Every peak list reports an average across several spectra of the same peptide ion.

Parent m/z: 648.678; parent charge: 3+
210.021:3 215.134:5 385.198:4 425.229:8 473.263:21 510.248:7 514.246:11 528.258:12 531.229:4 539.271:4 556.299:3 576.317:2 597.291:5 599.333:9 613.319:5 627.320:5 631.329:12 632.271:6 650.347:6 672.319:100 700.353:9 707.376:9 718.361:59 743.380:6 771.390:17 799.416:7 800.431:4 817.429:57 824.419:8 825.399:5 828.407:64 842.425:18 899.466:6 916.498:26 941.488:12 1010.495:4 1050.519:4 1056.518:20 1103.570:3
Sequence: VQASIGANTWVVSGTPQTK
Chance of being right: 90%
Modifications: none; Chemical formula: C85H138N24O28; Monoisotopic mass: 1943.0112 Da; Explained intensity: 47%; Backbone bonds with an ion: 7 of 18
Interpreted peaks: 473.263 y4, 539.271 b6-NH3, 556.299 b6, 613.319 y6-H2O, 631.329 y6, 700.353 y7-H2O, 718.361 y7, 771.390 y15-NH3^2+, 799.416 y8-H2O, 800.431 y8-H2O M+1, 817.429 y8, 824.419 b9-H2O, 825.399 b9-NH3, 842.425 b9, 899.466 y9-NH3, 916.498 y9, 1010.495 b10-H2O

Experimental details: Sampled organism(s): Zea mays. The fragmentation method was CID.